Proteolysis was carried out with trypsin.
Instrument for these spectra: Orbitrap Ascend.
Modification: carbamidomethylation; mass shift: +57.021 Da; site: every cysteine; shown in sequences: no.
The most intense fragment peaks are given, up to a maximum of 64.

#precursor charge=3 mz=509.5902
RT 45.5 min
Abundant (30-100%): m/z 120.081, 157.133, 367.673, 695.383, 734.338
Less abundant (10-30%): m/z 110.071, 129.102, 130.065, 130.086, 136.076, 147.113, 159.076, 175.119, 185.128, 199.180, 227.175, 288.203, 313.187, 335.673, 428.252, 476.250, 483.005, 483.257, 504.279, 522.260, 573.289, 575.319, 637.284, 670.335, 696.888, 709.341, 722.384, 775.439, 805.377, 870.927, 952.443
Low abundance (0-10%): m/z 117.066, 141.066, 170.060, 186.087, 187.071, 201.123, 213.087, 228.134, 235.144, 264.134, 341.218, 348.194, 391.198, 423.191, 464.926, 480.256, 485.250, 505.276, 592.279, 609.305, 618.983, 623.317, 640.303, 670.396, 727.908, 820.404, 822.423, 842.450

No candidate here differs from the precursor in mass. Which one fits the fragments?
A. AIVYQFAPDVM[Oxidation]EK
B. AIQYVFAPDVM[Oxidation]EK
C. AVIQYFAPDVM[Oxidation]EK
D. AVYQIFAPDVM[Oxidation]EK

Best fit: B
For the b and y ions, the match counts are 11 for A, 13 for B, 10 for C and 10 for D.

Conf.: secure
Fragment matches:
immonium F	120.08
y1-18	129.10
y1-17	130.09
immonium Y	136.08
y1	147.11
a2	157.13
b2	185.13
int(PD)	213.09
b3	313.19
y6-64^2	335.67
y6^2	367.67
int(QYV)	391.20
y3	423.19
b4	476.25
int(IQYV)	504.28
y4	522.26
y5-64	573.29
b5	575.32
y5	637.28
y6-64	670.34
b6	722.38
y6	734.34
y7	805.38
y8	952.44